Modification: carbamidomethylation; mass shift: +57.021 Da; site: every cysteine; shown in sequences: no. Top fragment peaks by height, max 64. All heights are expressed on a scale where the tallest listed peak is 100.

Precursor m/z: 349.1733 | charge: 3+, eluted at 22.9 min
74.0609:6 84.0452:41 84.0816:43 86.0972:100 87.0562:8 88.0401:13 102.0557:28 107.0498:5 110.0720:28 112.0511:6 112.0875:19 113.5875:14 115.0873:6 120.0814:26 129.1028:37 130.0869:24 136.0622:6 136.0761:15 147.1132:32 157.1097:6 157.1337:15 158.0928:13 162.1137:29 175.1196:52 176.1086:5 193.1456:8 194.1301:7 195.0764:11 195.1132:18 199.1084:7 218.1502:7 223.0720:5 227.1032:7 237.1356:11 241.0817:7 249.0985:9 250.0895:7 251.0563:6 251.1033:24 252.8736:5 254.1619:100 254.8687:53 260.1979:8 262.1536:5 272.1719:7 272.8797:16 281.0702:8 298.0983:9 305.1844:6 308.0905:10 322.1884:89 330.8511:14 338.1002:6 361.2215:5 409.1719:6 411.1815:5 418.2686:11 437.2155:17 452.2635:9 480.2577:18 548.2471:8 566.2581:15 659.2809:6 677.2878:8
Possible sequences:
#1 RPPEEDFR	almost certain, 99%
Precursor error: -0.8 ppm
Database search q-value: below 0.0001
Source protein: RNA-binding protein 12B (RBM12B, Q8IXT5)
Annotation:
74.0609 6 n/a
84.0452 41 imm. E-18
84.0816 43 n/a
86.0972 100 n/a
87.0562 8 n/a
88.0401 13 imm. D
102.0557 28 imm. E
107.0498 5 n/a
110.0720 28 n/a
112.0511 6 n/a
112.0875 19 imm. R-17
113.5875 14 n/a
115.0873 6 n/a
120.0814 26 imm. F
129.1028 37 n/a
130.0869 24 n/a
136.0622 6 n/a
136.0761 15 n/a
147.1132 32 n/a
157.1097 6 y1-18
157.1337 15 n/a
158.0928 13 y1-17
162.1137 29 n/a
175.1196 52 y1
176.1086 5 b3(2+)
193.1456 8 n/a
194.1301 7 n/a
195.0764 11 n/a
195.1132 18 n/a
199.1084 7 n/a
218.1502 7 n/a
223.0720 5 n/a
227.1032 7 n/a
237.1356 11 b2-17
241.0817 7 n/a
249.0985 9 n/a
250.0895 7 n/a
251.0563 6 n/a
251.1033 24 n/a
252.8736 5 n/a
254.1619 100 b2
254.8687 53 n/a
260.1979 8 n/a
262.1536 5 n/a
272.1719 7 n/a
272.8797 16 n/a
281.0702 8 n/a
298.0983 9 n/a
305.1844 6 n/a
308.0905 10 n/a
322.1884 89 y2
330.8511 14 n/a
338.1002 6 n/a
361.2215 5 n/a
409.1719 6 n/a
411.1815 5 n/a
418.2686 11 n/a
437.2155 17 y3
452.2635 9 a4
480.2577 18 b4
548.2471 8 y4-18
566.2581 15 y4
659.2809 6 n/a
677.2878 8 y5-18

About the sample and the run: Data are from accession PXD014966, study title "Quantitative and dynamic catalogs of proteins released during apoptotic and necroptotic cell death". Organism(s): Homo sapiens. Conditions of this sample: time: 7 h; method: label-free. The proteins were cleaved with trypsin. MS/MS fragmentation: HCD.